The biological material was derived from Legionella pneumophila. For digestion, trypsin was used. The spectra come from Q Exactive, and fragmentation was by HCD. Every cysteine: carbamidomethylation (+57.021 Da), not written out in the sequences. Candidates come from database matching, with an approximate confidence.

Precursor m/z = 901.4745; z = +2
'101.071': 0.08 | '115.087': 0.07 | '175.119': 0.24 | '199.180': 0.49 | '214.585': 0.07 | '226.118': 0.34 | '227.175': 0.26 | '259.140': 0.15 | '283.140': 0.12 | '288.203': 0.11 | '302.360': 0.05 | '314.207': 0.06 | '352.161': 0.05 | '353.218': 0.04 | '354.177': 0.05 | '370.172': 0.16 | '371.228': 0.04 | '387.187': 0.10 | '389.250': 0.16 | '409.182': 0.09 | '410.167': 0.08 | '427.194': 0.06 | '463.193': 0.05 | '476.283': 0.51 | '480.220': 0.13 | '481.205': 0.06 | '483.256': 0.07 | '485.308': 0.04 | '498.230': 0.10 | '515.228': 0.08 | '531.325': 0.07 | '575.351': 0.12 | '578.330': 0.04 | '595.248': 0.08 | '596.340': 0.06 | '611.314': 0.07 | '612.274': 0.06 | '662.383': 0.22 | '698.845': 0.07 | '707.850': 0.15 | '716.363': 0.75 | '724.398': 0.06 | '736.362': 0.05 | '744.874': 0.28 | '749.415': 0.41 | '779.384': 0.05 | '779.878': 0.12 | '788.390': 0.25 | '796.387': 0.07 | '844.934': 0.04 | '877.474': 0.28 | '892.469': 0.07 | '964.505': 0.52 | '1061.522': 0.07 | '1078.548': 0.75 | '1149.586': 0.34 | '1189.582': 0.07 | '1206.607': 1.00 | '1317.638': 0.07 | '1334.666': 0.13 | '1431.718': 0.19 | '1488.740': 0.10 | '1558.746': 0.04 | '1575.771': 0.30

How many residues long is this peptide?
18 residues.

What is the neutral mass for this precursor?
1800.934 Da, calculated as (m/z − 1.00728) × 2.

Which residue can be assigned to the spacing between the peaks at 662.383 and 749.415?
The gap amounts to 87.032; the matching residue is serine (S) at residue mass 87.032.

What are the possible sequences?
IISGPQGANSQSSVSTLR (high, 99%)

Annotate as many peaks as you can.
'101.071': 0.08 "immonium Q" | '115.087': 0.07 "unassigned" | '175.119': 0.24 "y1" | '199.180': 0.49 "a2" | '214.585': 0.07 "unassigned" | '226.118': 0.34 "int(PQ)" | '227.175': 0.26 "b2" | '259.140': 0.15 "unassigned" | '283.140': 0.12 "int(GPQ)" | '288.203': 0.11 "y2" | '302.360': 0.05 "unassigned" | '314.207': 0.06 "b3" | '352.161': 0.05 "unassigned" | '353.218': 0.04 "b4-H2O" | '354.177': 0.05 "int(PQGA)" | '370.172': 0.16 "int(SGPQ)" | '371.228': 0.04 "b4" | '387.187': 0.10 "unassigned" | '389.250': 0.16 "y3" | '409.182': 0.09 "unassigned" | '410.167': 0.08 "unassigned" | '427.194': 0.06 "unassigned" | '463.193': 0.05 "unassigned" | '476.283': 0.51 "y4" | '480.220': 0.13 "unassigned" | '481.205': 0.06 "unassigned" | '483.256': 0.07 "unassigned" | '485.308': 0.04 "unassigned" | '498.230': 0.10 "unassigned" | '515.228': 0.08 "unassigned" | '531.325': 0.07 "unassigned" | '575.351': 0.12 "y5" | '578.330': 0.04 "b6-H2O" | '595.248': 0.08 "unassigned" | '596.340': 0.06 "b6" | '611.314': 0.07 "unassigned" | '612.274': 0.06 "unassigned" | '662.383': 0.22 "y6" | '698.845': 0.07 "unassigned" | '707.850': 0.15 "y14-NH3 2+" | '716.363': 0.75 "y14 2+" | '724.398': 0.06 "b8" | '736.362': 0.05 "y15-NH3 2+" | '744.874': 0.28 "y15 2+" | '749.415': 0.41 "y7" | '779.384': 0.05 "y16-H2O 2+" | '779.878': 0.12 "y16-NH3 2+" | '788.390': 0.25 "y16 2+" | '796.387': 0.07 "unassigned" | '844.934': 0.04 "y17 2+" | '877.474': 0.28 "y8" | '892.469': 0.07 "p-H2O 2+" | '964.505': 0.52 "y9" | '1061.522': 0.07 "y10-NH3" | '1078.548': 0.75 "y10" | '1149.586': 0.34 "y11" | '1189.582': 0.07 "y12-NH3" | '1206.607': 1.00 "y12" | '1317.638': 0.07 "y13-NH3" | '1334.666': 0.13 "y13" | '1431.718': 0.19 "y14" | '1488.740': 0.10 "y15" | '1558.746': 0.04 "y16-NH3" | '1575.771': 0.30 "y16"

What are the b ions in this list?
b2, b3, b4, b6 and b8.

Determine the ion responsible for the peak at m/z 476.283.
That peak, m/z 476.283, is y4: the last 4 residues (STLR), charge 1+.

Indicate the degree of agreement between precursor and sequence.
The expected m/z is 901.4738, making the error +0.8 ppm.

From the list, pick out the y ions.
y1, y2, y3, y4, y5, y6, y7, y8, y9, y10, y11, y12, y13, y14, y15, y16 and y17.